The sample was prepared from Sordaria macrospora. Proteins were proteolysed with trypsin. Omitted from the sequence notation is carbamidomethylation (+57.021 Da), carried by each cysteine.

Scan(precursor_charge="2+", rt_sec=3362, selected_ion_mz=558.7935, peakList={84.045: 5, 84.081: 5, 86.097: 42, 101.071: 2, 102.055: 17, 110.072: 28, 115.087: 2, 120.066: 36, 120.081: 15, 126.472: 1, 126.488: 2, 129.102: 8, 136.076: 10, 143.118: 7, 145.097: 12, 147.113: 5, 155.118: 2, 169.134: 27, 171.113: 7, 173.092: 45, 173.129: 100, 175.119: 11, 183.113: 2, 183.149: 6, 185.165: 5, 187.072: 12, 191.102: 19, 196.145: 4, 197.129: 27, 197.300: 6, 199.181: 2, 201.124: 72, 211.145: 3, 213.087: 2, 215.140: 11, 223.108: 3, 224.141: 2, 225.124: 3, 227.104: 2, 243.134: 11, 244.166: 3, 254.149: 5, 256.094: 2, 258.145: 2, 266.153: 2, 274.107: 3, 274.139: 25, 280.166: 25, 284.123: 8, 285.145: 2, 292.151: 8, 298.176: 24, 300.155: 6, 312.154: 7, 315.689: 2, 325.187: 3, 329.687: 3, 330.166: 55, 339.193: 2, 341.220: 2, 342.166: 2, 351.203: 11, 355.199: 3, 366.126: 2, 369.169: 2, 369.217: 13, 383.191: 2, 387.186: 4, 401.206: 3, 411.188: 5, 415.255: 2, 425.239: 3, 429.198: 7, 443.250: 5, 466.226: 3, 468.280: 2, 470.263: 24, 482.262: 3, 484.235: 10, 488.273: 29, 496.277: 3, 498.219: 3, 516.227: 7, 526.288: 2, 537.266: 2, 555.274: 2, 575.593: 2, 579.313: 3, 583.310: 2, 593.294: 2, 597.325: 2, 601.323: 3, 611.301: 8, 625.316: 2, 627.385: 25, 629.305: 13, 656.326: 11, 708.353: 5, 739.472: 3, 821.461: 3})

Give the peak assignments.
120.066 [y1 +T], 191.102 [y2 +A], 292.151 [y3 +T], 488.273 [y5 +PV], 201.124 [b2 +SL], 330.166 [b3 +E], 443.250 [b4 +I], 102.055 [y1-H2O], 173.092 [y2-H2O], 274.139 [y3-H2O], 470.263 [y5-H2O], 656.326 [y7-H2O], 183.113 [b2-H2O], 312.154 [b3-H2O], 425.239 [b4-H2O], 482.262 [b5-H2O], 611.301 [b6-H2O], 708.353 [b7-H2O], 173.129 [a2], 415.255 [a4], 143.118 [int IG-CO], 169.134 [int PV-CO], 171.113 [int IG], 187.072 [int GE], 197.129 [int PV], 215.140 [int LE-CO], 225.124 [int LE-H2O], 227.104 [int EP], 243.134 [int LE], 280.166 [int PVT-H2O], 284.123 [int GEP], 298.176 [int PVT], 300.155 [int EIG], 383.191 [int GEPV], 429.198 [int EIGE], 84.045 [imm. E-H2O], 86.097 [imm. L/I]

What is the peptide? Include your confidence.
* SLEIGEPVTAT, very strong

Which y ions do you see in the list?
y1, y2, y3 and y5.

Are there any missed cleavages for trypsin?
Zero.

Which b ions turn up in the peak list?
b2, b3 and b4.

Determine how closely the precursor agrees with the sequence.
Theoretical m/z = 558.7928, thus error = +1.3 ppm.